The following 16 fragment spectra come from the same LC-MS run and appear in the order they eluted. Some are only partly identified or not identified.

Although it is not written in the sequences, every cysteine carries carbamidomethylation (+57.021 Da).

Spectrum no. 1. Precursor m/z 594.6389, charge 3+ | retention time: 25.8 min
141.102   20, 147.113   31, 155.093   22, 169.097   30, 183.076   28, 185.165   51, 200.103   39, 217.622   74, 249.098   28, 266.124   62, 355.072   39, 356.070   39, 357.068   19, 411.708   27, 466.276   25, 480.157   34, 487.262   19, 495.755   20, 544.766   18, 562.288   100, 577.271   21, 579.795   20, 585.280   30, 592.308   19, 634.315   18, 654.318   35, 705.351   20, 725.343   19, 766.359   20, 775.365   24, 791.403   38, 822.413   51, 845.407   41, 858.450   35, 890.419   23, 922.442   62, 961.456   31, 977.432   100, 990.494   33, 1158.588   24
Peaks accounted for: {"y1": 147.113, "y6": 654.318, "y8": 822.413, "y8++": 411.708, "y10": 990.494, "y10++": 495.755, "y12": 1158.588, "y12++": 579.795, "b2": 200.103, "b9": 791.403, "b2-NH3": 183.076}
Possible peptides:
  AQPSAPAPAPAPAPAHDSK picked at isotope +1	90%

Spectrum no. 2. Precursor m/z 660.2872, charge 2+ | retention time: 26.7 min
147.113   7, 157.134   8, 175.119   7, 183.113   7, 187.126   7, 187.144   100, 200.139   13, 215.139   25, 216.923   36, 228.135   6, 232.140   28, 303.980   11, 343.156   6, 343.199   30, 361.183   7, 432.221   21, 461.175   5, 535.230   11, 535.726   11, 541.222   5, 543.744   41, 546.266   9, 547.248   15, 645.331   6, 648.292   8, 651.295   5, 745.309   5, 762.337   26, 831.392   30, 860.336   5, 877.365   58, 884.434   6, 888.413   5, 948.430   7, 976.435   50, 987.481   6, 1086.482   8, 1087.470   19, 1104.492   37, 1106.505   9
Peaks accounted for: {"y1": 175.119, "y2": 232.140, "y6": 546.266, "y7": 645.331, "y9": 831.392, "y11": 987.481}
Possible peptides:
  DGCGVGEVAAGN(+0.98)GR	80%

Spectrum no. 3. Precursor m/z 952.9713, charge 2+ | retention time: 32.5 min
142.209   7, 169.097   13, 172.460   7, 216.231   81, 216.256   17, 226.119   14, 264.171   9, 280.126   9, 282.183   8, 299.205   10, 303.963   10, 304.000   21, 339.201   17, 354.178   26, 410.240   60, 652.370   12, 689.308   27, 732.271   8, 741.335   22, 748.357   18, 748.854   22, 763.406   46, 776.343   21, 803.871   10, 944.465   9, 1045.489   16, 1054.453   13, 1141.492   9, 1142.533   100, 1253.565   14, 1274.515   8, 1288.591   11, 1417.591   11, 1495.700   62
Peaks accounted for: {"y7": 689.308, "y8": 776.343, "y11": 1045.489, "y12": 1142.533, "y15": 1495.700, "y15++": 748.357, "b2": 169.097, "b3": 282.183, "b4": 410.240, "b7": 763.406, "y13-NH3": 1253.565, "y16-NH3++": 803.871, "b3-H2O": 264.171, "precursor-NH3++": 944.465, "QP internal": 226.119, "PLQ internal": 339.201, "QPQ internal": 354.178, "y15++ 13C": 748.854}
Possible peptides:
  APLQPQQPPATSPGSGDEK	90%

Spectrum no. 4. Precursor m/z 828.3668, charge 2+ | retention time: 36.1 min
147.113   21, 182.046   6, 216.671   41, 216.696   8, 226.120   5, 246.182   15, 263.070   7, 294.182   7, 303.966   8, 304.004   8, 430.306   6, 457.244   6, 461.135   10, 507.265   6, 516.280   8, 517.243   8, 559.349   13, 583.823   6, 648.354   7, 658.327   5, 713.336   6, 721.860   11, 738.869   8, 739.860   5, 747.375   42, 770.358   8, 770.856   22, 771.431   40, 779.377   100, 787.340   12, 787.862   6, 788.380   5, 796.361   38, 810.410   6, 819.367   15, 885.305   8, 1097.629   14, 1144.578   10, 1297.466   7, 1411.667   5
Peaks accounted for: {"y1": 147.113, "y2": 246.182, "y4": 430.306, "y5": 559.349, "y7": 771.431, "y10": 1097.629, "y13++": 770.856, "b2": 263.070, "b7": 885.305, "b11": 1297.466, "y11-H3PO4++": 583.823, "y12-H3PO4++": 648.354, "y13-H3PO4++": 721.860, "b4-H3PO4": 461.135, "b7-H3PO4": 787.340, "b13-H3PO4": 1411.667, "precursor-H3PO4++": 779.377, "precursor-H2O++": 819.367}
Possible peptides:
  DM(+15.99)ES(+79.97)PTKPDEALVK	98%

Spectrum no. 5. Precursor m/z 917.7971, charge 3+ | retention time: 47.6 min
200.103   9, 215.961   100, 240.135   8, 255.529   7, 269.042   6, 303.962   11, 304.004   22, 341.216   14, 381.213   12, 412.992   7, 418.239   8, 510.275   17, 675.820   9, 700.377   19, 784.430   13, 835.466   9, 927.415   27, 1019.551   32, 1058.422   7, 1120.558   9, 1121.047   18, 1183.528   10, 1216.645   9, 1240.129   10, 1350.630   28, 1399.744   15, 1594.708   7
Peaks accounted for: {"y3": 341.216, "y8": 835.466, "y8++": 418.239, "y10": 1019.551, "y10++": 510.275, "y14": 1399.744, "y14++": 700.377, "y16++": 784.430, "b9": 927.415, "b14": 1350.630, "b14++": 675.820, "AQ internal": 200.103, "PAA internal": 240.135, "PSPV internal": 381.213}
Possible peptides:
  ASDEREPAAPASPAPSPVPSPTPAQPPK picked at isotope +2	60%

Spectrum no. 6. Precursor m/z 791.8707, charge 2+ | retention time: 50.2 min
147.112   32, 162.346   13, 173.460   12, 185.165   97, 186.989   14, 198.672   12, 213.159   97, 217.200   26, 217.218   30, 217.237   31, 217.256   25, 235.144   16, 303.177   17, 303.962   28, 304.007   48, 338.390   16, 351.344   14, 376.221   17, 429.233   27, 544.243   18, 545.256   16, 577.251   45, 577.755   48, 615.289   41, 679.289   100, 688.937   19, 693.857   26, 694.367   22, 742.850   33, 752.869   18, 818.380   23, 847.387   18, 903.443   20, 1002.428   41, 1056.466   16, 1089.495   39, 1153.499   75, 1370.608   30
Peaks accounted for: {"y1": 147.112, "y5": 679.289, "y9": 1153.499, "y9++": 577.251, "b2": 213.159, "b4": 429.233, "b8": 903.443, "y5-CH4SO": 615.289, "y9-CH4SO": 1089.495, "y9-CH4SO++": 545.256, "a2": 185.165, "y9++ 13C": 577.755}
Possible peptides:
  LVTDPTFEPCQM(+15.99)K picked at isotope +1	60%
  LVTDPTFEP(+15.99)CQMK picked at isotope +1	10%
These differ only in where the modification sits.

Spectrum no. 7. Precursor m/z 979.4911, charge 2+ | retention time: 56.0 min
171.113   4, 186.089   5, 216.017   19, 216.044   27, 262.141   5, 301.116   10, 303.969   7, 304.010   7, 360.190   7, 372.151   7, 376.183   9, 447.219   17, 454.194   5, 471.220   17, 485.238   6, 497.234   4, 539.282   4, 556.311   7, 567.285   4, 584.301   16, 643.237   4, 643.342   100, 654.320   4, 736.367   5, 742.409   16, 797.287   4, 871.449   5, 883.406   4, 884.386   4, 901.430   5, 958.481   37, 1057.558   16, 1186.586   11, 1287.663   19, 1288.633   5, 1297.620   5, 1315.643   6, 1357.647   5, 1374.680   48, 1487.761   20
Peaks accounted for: {"y2": 262.141, "y3": 376.183, "y4": 447.219, "y6": 643.342, "y7": 742.409, "y8": 871.449, "y9": 958.481, "y10": 1057.558, "y11": 1186.586, "y12": 1287.663, "y13": 1374.680, "y14": 1487.761, "b2": 171.113, "b5": 471.220, "b6": 584.301, "b9": 901.430, "b13": 1315.643, "y13-NH3": 1357.647, "b5-NH3": 454.194, "b6-NH3": 567.285, "b7-NH3": 654.320, "b9-H2O": 883.406, "b9-NH3": 884.386, "b13-H2O": 1297.620, "a6": 556.311, "GQ internal": 186.089, "DGQ internal": 301.116, "ADGQ internal": 372.151, "PVAND internal": 497.234}
Possible peptides:
  VADGQISTEVSEVPVANDK	99%

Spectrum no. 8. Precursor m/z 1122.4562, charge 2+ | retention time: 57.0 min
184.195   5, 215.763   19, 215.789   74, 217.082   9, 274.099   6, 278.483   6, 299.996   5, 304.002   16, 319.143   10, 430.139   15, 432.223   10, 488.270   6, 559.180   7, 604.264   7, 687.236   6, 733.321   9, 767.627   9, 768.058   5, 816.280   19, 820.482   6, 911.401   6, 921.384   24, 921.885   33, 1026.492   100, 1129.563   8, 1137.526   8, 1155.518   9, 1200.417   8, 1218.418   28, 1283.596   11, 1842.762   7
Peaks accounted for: {"y2": 319.143, "y3": 432.223, "y5": 604.264, "y6": 733.321, "y9": 1026.492, "y10": 1155.518, "y12": 1283.596, "y17++": 921.384, "b2": 217.082, "b3": 274.099, "b12": 1218.418, "y10-H2O": 1137.526, "b12-H2O": 1200.417, "PCGD internal": 430.139, "PCGDE internal": 559.180, "y17++ 13C": 921.885}
Possible peptides:
  SEGEPCGDEGAEPPVEGDIHY	99%

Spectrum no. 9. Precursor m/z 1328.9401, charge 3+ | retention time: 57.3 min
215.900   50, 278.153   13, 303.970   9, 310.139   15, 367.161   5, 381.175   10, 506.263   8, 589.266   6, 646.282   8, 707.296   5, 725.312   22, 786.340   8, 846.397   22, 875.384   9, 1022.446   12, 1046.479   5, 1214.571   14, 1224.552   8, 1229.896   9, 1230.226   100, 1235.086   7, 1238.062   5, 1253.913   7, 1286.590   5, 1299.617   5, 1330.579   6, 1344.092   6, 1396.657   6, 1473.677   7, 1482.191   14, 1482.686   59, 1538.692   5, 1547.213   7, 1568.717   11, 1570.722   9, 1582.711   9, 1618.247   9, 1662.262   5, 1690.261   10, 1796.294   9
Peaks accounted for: {"y2": 278.153, "y4": 506.263, "y7": 846.397, "y9": 1046.479, "y11": 1214.571, "y15": 1568.717, "y23++": 1235.086, "y28++": 1482.686, "y29++": 1547.213, "y30++": 1582.711, "y31++": 1618.247, "y33++": 1690.261, "y36+++": 1229.896, "b14": 1286.590, "y13-H2O": 1396.657, "y28-H2O++": 1473.677, "y29-NH3++": 1538.692, "b6-NH3": 589.266, "b7-NH3": 646.282, "b10-NH3": 875.384}
Possible peptides:
  EPAPPNGSAAEPPATEGSREEN(+0.98)QVGPEAPAAEPQDLDMK	30%
  EPAPPN(+0.98)GSAAEPPATEGSREENQVGPEAPAAEPQDLDMK	15%
  EPAPPNGSAAEPPATEGSREENQ(+0.98)VGPEAPAAEPQDLDMK	10%
These differ only in where the modification sits.

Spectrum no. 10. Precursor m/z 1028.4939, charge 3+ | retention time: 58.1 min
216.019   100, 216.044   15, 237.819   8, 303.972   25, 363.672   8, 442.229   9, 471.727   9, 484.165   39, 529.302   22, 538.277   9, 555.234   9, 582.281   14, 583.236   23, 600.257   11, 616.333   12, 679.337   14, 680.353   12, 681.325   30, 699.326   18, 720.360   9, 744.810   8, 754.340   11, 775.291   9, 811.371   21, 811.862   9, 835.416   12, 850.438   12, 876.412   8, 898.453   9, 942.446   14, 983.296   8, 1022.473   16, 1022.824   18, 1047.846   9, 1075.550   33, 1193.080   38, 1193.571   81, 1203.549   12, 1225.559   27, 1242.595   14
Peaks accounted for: {"y5": 529.302, "y6": 616.333, "y8": 850.438, "y10": 1075.550, "y10++": 538.277, "y24++": 1193.080, "y25++": 1242.595, "b6": 600.257, "b7": 699.326, "b5-NH3": 484.165, "b6-NH3": 583.236, "b7-H2O": 681.325, "b25-H2O++": 1225.559, "precursor-H2O+++": 1022.473, "precursor-NH3+++": 1022.824, "y24++ 13C": 1193.571}
Possible peptides:
  QEN(+0.98)GAVVPLQAGDGDGEEGLAPQPHSPPSTK	60%

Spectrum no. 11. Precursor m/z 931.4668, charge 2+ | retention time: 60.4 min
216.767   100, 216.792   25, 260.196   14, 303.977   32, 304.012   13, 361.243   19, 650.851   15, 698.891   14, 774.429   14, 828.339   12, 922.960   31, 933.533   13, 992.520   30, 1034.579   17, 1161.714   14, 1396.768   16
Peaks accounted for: {"y2": 260.196, "y3": 361.243, "y8": 933.533, "y9": 1034.579, "y12": 1396.768, "y12++": 698.891, "b7": 828.339, "precursor-NH3++": 922.960}
Possible peptides:
  YGMNPHQTPAQLYTLK	90%

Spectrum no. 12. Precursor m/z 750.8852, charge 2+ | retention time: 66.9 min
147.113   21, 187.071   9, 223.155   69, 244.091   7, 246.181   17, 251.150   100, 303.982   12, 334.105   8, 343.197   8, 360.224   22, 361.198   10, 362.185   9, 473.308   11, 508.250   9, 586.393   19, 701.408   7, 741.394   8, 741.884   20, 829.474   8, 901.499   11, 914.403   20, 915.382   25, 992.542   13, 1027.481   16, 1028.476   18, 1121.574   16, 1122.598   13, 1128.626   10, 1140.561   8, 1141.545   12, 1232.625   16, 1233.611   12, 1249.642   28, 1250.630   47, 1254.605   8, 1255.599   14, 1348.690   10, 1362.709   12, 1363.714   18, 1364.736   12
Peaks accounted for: {"y1": 147.113, "y2": 246.181, "y3": 360.224, "y4": 473.308, "y5": 586.393, "y6": 701.408, "y7": 829.474, "y8": 992.542, "y9": 1121.574, "y10": 1249.642, "y11": 1362.709, "b2": 251.150, "b4": 508.250, "b7": 914.403, "b8": 1027.481, "b9": 1140.561, "b10": 1254.605, "y3-NH3": 343.197, "y10-NH3": 1232.625, "b3-H2O": 361.198, "b3-NH3": 362.185, "a2": 223.155, "precursor-H2O++": 741.394, "precursor-NH3++": 741.884, "QD internal": 244.091, "b8 13C": 1028.476, "b10 13C": 1255.599, "y11 13C": 1363.714}
Possible peptides:
  HLQEYQDLLNVK picked at isotope +1	80%
  HLQ(+0.98)EYQDLLNVK	5%
Deamidation and a 13C precursor both add about 1 Da.

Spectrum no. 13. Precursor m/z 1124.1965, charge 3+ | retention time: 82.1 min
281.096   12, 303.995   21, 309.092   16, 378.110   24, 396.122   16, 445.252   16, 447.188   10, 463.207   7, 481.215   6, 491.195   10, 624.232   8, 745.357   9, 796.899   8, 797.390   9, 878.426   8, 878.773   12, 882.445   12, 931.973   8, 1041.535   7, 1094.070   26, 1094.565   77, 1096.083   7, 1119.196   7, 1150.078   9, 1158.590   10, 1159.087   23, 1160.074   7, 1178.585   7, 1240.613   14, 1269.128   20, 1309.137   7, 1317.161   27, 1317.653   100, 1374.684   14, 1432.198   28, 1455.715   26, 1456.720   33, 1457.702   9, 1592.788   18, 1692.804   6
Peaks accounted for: -
Possible peptides: unidentified

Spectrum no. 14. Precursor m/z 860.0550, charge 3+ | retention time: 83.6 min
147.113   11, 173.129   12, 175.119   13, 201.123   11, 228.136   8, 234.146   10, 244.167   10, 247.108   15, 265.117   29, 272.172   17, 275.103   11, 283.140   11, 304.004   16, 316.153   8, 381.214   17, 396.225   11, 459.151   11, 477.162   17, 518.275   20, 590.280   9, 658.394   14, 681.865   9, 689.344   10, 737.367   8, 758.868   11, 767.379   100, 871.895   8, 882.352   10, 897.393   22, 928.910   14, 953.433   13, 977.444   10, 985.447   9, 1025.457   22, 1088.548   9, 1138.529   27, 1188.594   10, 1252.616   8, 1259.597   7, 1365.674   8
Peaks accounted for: {"y1": 147.113, "y2": 234.146, "y3": 381.214, "y4": 518.275, "y9": 1088.548, "y14++": 871.895, "y15++": 928.910, "y16++": 985.447, "b2-H2O": 275.103, "b4-H2O": 477.162, "a2": 265.117, "SDL internal": 316.153}
Possible peptides:
  EYSDLLNTQDM(+15.99)YNDDLIHFSK picked at isotope +1	90%

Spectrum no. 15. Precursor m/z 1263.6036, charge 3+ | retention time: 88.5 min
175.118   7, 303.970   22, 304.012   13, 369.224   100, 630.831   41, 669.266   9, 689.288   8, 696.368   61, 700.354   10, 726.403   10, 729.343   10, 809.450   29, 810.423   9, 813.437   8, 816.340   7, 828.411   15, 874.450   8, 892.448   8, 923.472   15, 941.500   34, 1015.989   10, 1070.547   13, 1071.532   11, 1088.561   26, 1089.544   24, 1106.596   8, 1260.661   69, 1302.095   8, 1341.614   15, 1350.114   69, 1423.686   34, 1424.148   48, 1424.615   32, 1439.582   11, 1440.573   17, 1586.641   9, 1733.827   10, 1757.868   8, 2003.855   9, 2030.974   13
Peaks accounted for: {"y1": 175.118, "y3": 369.224, "y6": 696.368, "y7": 809.450, "y10": 1106.596, "y12": 1260.661, "y12++": 630.831, "y17": 1733.827, "y20": 2030.974, "y20++": 1015.989, "y27++": 1350.114, "b7": 729.343, "b8": 828.411, "b9": 941.500, "b10": 1088.561, "y10-NH3": 1089.544, "y27-NH3++": 1341.614, "b9-H2O": 923.472, "b10-H2O": 1070.547, "b10-NH3": 1071.532}
Possible peptides:
  QSPVSTEVIFPGPDAACPEAGGTEEPGPAELPTEPPR picked at isotope +2	90%

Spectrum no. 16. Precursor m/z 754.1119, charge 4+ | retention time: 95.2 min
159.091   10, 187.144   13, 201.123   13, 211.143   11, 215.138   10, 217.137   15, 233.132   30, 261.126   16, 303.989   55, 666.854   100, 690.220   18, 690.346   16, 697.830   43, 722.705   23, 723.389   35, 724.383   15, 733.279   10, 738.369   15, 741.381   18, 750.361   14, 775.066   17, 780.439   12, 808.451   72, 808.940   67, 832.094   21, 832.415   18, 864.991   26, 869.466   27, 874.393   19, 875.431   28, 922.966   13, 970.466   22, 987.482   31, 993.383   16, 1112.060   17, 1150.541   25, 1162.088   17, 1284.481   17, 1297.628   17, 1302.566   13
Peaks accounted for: {"y13++": 666.854, "y14++": 723.389, "y16++": 808.451, "y17++": 864.991, "b7": 733.279, "b9": 993.383}
Possible peptides:
  DPNGFSDPYCMLGILPASGAVREPSPHK picked at isotope +1	30%
  DPN(+0.98)GFSDPYCMLGILPASGAVREPSPHK	25%
Deamidation and a 13C precursor both add about 1 Da.

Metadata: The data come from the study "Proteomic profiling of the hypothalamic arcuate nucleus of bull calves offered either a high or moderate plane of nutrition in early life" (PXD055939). Taxonomy: Bos taurus. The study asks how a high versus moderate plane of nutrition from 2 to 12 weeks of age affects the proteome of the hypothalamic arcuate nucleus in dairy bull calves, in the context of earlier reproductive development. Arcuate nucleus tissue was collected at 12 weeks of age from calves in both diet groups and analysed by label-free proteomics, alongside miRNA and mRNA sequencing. Digestion protease: trypsin. Fragmentation was carried out by HCD, with Q Exactive HF as the instrument.